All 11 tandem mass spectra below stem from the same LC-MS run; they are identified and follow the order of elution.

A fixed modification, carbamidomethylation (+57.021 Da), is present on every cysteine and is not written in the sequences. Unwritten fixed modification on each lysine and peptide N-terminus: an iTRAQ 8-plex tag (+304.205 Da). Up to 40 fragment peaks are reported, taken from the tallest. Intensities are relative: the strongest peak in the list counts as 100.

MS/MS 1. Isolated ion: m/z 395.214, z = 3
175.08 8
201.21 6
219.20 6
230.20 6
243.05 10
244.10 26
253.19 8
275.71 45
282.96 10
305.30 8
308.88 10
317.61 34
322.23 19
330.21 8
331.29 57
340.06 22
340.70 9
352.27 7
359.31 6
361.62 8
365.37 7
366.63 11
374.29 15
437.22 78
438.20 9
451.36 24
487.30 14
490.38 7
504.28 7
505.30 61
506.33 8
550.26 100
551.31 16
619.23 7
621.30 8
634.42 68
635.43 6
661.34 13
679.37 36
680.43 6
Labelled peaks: y1 +R 175.08; y2 +M[+15.9949] 322.23; y3 +D 437.22; y3^2 219.20; y4 +L 550.26; y4^2 275.71; y5 +E 679.37; y5^2 340.06; b3 +SIE 634.42; b4^2 +L 374.29; y5-18 661.34; b2-18 487.30; b4-18^2 365.37; b6^2 or b2 505.30; y3 M+1 438.20; y4 M+1 551.31; b3 M+1 635.43; y5 M+1 680.43
Best candidate: SIELDM[+15.9949]R, 99%
Calculated monoisotopic mass: 1182.6221 Da; Share of listed intensity explained: 65%; Residues whose order the peaks leave open: S1-I2

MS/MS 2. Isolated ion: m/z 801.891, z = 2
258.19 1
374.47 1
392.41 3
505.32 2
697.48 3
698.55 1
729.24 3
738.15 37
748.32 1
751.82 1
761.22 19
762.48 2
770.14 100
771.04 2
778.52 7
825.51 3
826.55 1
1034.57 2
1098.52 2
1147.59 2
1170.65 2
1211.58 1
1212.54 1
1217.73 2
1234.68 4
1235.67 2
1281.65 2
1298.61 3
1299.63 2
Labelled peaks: y6 825.51; y9 +GTD 1098.52; b1 +S 392.41; b5 778.52; b9 1281.65; y6 M+1 826.55
Best candidate: SLGTDLM[+15.9949]NEM[+15.9949]R, 90%
Calculated monoisotopic mass: 1601.7696 Da; Share of listed intensity explained: 8%; Residues whose order the peaks leave open: G3-D5, L6-E9, M10-R11

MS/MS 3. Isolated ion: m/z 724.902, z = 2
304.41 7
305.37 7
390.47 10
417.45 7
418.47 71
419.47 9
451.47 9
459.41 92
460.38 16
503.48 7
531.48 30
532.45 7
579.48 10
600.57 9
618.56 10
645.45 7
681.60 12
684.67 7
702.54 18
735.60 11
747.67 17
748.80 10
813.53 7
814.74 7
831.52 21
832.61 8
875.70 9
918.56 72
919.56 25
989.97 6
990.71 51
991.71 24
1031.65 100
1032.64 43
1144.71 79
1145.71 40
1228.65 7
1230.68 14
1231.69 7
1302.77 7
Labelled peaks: y4 459.41; y6 +AD 645.45; y7 +G 702.54; y8 +E 831.52; y9 +S 918.56; y10 +L 1031.65; b1 +L 418.47; b2 +L 531.48; b3 +S 618.56; b4 +E 747.67; b6 +GA 875.70; b7 +D 990.71; y8-18 813.53; b3-18 600.57; a1 390.47; a2 503.48; b1 M+1 419.47; y4 M+1 460.38; b2 M+1 532.45; b4 M+1 748.80; y8 M+1 832.61; y9 M+1 919.56; b7 M+1 991.71; y10 M+1 1032.64
Best candidate: LLSEGADVNAR, 99%
Calculated monoisotopic mass: 1447.7938 Da; Share of listed intensity explained: 74%; Residues whose order the peaks leave open: V8-R11

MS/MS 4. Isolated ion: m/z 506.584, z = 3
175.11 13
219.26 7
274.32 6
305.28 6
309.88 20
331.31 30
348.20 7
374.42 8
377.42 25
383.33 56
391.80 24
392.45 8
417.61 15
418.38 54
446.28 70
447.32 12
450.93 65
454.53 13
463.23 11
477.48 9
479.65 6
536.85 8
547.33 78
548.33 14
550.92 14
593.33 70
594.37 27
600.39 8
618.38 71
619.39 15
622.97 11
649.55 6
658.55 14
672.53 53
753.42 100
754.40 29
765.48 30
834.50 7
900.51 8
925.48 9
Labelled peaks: y1 +R 175.11; y3 +GV 331.31; y4 +D 446.28; y5 +F 593.33; y6 +C 753.42; y6^2 377.42; y7 +M[+15.9949] 900.51; y7^2 450.93; y9^2 +EA 550.92; b1 +L 418.38; b2 +E 547.33; b3 +A 618.38; b3^2 309.88; b4 +M[+15.9949] 765.48; b4^2 383.33; b5 +C 925.48; b5^2 463.23; b6^2 +F 536.85; b8^2 +DG 622.97; b9^2 +V 672.53; y8-18^2 477.48; b3-18 600.39; b5-18^2 454.53; y4 M+1 447.32; b2 M+1 548.33; b3 M+1 619.39; y6 M+1 754.40
Best candidate: LEAM[+15.9949]CFDGVR, 99%
Calculated monoisotopic mass: 1516.7321 Da; Share of listed intensity explained: 86%; Residues whose order the peaks leave open: none

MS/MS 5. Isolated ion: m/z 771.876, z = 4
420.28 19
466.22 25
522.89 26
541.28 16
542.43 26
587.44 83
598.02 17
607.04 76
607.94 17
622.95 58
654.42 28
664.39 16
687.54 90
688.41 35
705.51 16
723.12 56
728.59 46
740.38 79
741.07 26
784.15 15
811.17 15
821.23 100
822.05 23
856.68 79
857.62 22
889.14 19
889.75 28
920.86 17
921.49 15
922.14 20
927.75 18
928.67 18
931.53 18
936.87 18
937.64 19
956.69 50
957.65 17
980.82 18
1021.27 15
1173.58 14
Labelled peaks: y5 541.28; y6 +I 654.42; y10^2 542.43; y11^2 +E 607.04; y12^2 +D 664.39; y14^2 +GA 728.59; y16^2 +GQ 821.23; y17^2 +A 856.68; y18^2 +E 920.86; y19^2 +A 956.69; y20^2 +E 1021.27; b1 +D 420.28; b3 +RE 705.51; b5 +PE 931.53; b5^2 466.22; b7 +LE 1173.58; b7^2 587.44; b8^2 +A 622.95; b9^2 +E 687.54; b10^2 +A 723.12; b15^2 936.87; b20^3 811.17; b6^2 or y15-18^3 522.89
Best candidate: DREPELEAEAGQGADEASRDIASAHR, 99%
Calculated monoisotopic mass: 3083.4811 Da; Share of listed intensity explained: 69%; Residues whose order the peaks leave open: R2-E3, P4-E5, G11-Q12, G13-A14, A17-D20, A22-R26

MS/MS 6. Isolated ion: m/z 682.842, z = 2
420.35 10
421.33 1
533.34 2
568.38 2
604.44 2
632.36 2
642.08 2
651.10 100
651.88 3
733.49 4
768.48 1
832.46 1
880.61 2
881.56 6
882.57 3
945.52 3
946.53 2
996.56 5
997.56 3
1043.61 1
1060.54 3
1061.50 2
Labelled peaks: y7 945.52; b1 +D 420.35; b3 +LA 604.44; b4 +E 733.49; b5 +F 880.61; b6 +Y 1043.61; b1 M+1 421.33; y7 M+1 946.53
Best candidate: DLAEFYM[+15.9949]R, 90%
Calculated monoisotopic mass: 1363.6749 Da; Share of listed intensity explained: 16%; Residues whose order the peaks leave open: L2-A3, M7-R8

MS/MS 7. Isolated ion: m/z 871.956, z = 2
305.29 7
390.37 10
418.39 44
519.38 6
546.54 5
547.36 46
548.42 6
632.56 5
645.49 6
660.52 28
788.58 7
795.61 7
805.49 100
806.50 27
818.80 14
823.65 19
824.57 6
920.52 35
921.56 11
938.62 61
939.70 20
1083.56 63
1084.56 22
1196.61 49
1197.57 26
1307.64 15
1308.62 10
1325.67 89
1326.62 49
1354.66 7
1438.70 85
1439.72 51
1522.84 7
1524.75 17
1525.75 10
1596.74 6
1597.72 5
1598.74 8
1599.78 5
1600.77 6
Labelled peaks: y5 645.49; y6 +C 805.49; y7 +D 920.52; y8 +Y 1083.56; y9 +L 1196.61; y10 +E 1325.67; b1 +I 418.39; b2 +E 547.36; b3 +L 660.52; b4 +Y 823.65; b5 +D 938.62; b8 +CQQ 1354.66; y6-17 788.58; y10-18 1307.64; a1 390.37; a2 519.38; a3 632.56; a4 795.61; b2 M+1 548.42; y6 M+1 806.50; b4 M+1 824.57; y7 M+1 921.56; b5 M+1 939.70; y8 M+1 1084.56; y9 M+1 1197.57; y10-18 M+1 1308.62; y10 M+1 1326.62
Best candidate: IELYDCQQITR, 99%
Calculated monoisotopic mass: 1741.8976 Da; Share of listed intensity explained: 77%; Residues whose order the peaks leave open: I9-R11

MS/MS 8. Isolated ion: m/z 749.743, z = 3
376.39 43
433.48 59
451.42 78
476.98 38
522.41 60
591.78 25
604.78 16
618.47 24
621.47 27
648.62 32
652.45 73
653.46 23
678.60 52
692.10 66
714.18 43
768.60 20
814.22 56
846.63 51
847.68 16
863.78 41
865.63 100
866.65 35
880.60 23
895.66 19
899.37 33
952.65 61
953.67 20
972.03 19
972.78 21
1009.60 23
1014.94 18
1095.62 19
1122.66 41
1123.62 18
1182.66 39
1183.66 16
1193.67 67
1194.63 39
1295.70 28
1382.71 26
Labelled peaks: y1 +K 451.42; y2 +A 522.41; y3 +V 621.47; b1 +A 376.39; b7 1095.62; b8^2 +I 604.78; b9^2 +M[+15.9949] 678.60; b10^2 +A 714.18; b12^2 +AE 814.22; b13^2 +V 863.78; b14^2 +A 899.37; y1-18 433.48
Best candidate: AYEGQIEIM[+15.9949]AAEVAK, 90%
Calculated monoisotopic mass: 2246.2078 Da; Share of listed intensity explained: 35%; Residues whose order the peaks leave open: Y2-E7, A11-E12

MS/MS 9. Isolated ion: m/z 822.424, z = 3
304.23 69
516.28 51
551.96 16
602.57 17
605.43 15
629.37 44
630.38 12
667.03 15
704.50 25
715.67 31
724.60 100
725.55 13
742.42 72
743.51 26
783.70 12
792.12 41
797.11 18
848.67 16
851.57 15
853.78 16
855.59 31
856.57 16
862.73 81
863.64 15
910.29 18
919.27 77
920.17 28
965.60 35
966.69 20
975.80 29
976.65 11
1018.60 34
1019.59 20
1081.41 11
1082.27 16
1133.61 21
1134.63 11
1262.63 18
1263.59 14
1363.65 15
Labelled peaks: y2 +ER 304.23; y4 +PD 516.28; y5 +L 629.37; y6 +L 742.42; y7 +I 855.59; y8 +Y 1018.60; y9 +D 1133.61; y10 +E 1262.63; y11 +T 1363.65; b3 +TQA 605.43; b4 +V 704.50; b5 +F 851.57; b6 +N 965.60; b7^2 +H 551.96; b8^2 +T 602.57; b9^2 +E 667.03; b10^2 +D 724.60; b12^2 +YI 862.73; b13^2 +L 919.27; b14^2 +L 975.80; b16^2 +PD 1081.41; b10-18^2 715.67; b11-18^2 797.11; y5 M+1 630.38; y6 M+1 743.51; y7 M+1 856.57; y8 M+1 1019.59; y9 M+1 1134.63; y10 M+1 1263.59
Best candidate: TQAVFNHTEDYILLPDER, 99%
Calculated monoisotopic mass: 2464.2541 Da; Share of listed intensity explained: 82%; Residues whose order the peaks leave open: T1-A3, P15-D16, E17-R18

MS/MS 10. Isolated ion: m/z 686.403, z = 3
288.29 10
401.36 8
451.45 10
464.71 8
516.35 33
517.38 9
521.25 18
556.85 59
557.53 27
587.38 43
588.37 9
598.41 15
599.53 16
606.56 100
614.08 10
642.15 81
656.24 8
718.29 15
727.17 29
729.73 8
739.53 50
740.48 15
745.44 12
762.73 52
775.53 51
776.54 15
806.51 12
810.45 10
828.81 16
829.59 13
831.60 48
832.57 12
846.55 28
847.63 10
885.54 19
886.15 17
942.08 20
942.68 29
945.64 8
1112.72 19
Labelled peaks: y2 +IR 288.29; y3 +L 401.36; y4 +D 516.35; y5 +A 587.38; y7 +ST 775.53; y8 +A 846.55; y9 +V 945.64; y12^2 +PLA 614.08; b5 831.60; b8 +PLA 1112.72; b8^2 556.85; b9^2 +V 606.56; b10^2 +A 642.15; b15^2 885.54; b16^2 +I 942.08; b12-18^2 727.17; b13-18^2 762.73; y4 M+1 517.38; y5 M+1 588.37; y7 M+1 776.54; b5 M+1 832.57; y8 M+1 847.63
Best candidate: LGNELPLAVASTADLIR, 99%
Calculated monoisotopic mass: 2056.1835 Da; Share of listed intensity explained: 69%; Residues whose order the peaks leave open: L1-L5, P6-A8, S11-T12

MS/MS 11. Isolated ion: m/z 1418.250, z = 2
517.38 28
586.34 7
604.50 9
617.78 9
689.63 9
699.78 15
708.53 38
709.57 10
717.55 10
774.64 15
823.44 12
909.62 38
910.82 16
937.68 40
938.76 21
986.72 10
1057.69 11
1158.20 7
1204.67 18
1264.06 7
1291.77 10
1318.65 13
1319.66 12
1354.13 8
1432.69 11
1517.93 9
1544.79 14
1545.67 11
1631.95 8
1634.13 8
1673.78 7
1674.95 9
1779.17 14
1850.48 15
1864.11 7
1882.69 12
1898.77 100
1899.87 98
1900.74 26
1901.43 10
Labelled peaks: y6 708.53; y7 +D 823.44; y8 +Y 986.72; y9 +A 1057.69; y10 +F 1204.67; y11 +N 1318.65; y13 +LL 1544.79; y14 +E 1673.78; y16 +PQ 1898.77; b2 +LV 517.38; b3 +S 604.50; b4 +I 717.55; b5 +G 774.64; b6 +Y 937.68; b9 +PQE 1291.77; b11 +LL 1517.93; b12 +N 1631.95; b13 +F 1779.17; b3-18 586.34; a4 689.63; a6 909.62; a9 1264.06; y6 M+1 709.57; b6 M+1 938.76; y11 M+1 1319.66; y13 M+1 1545.67; y14 M+1 1674.95; y16 M+1 1899.87
Best candidate: LVSIGYPQELLNFAYDSTFPTR, 99%
Calculated monoisotopic mass: 2834.4798 Da; Share of listed intensity explained: 80%; Residues whose order the peaks leave open: L1-V2, P7-Q8, S17-R22

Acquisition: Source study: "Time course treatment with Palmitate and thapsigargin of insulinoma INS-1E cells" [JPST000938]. The sample derives from Rattus rattus. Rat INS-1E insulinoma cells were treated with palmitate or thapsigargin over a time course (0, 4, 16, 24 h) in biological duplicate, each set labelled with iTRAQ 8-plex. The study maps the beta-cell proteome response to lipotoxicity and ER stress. Recorded for this sample: material: INS-1E insulinoma cells; strain: INS-1E. Peptides were generated by digestion with trypsin. MS/MS on LTQ Orbitrap Velos, fragmentation by CID. Fragment m/z values are accurate only to about 0.5.